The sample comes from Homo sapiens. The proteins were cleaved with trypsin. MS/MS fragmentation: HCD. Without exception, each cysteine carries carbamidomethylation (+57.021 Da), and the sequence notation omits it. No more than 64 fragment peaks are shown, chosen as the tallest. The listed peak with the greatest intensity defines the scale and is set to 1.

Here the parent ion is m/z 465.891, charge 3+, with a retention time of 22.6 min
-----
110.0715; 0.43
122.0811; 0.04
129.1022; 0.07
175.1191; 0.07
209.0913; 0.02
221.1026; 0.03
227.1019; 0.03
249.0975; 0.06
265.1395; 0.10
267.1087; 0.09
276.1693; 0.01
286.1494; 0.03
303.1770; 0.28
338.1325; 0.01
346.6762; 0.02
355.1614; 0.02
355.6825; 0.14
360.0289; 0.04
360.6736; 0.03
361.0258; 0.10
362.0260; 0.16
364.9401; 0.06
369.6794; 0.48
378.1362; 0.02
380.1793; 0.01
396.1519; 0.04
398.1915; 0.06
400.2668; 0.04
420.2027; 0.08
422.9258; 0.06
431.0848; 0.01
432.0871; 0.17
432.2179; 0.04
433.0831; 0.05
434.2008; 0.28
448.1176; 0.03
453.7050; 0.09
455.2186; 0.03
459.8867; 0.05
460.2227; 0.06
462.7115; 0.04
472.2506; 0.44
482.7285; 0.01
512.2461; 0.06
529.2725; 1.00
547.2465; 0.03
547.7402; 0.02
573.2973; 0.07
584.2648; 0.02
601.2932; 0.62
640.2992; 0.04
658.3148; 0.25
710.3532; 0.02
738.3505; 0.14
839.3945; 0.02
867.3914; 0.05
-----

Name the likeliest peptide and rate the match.
RLSDEHEPEQR, 0.99

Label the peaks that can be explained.
immonium H = 110.0715; y(1) = 175.1191; EP-H2O internal = 209.0913; EP internal = 227.1019; EH-H2O internal = 249.0975; y(4)++ = 265.1395; EH internal = 267.1087; y(2)-NH3 = 286.1494; y(2) = 303.1770; PEQ internal = 355.1614; b(6)-H2O++ = 360.6736; b(6)++ = 369.6794; EHE internal = 396.1519; y(6)++ = 398.1915; y(3) = 432.2179; b(7)++ = 434.2008; y(7)-H2O++ = 453.7050; parent-H2O+++ = 459.8867; parent-H2O+++ isotope = 460.2227; y(7)++ = 462.7115; b(4) = 472.2506; b(8)++ = 482.7285; y(4)-NH3 = 512.2461; y(4) = 529.2725; b(9)++ = 547.2465; a(5) = 573.2973; b(5)-NH3 = 584.2648; b(5) = 601.2932; y(5)-H2O = 640.2992; y(5) = 658.3148; a(6) = 710.3532; b(6) = 738.3505; a(7) = 839.3945; b(7) = 867.3914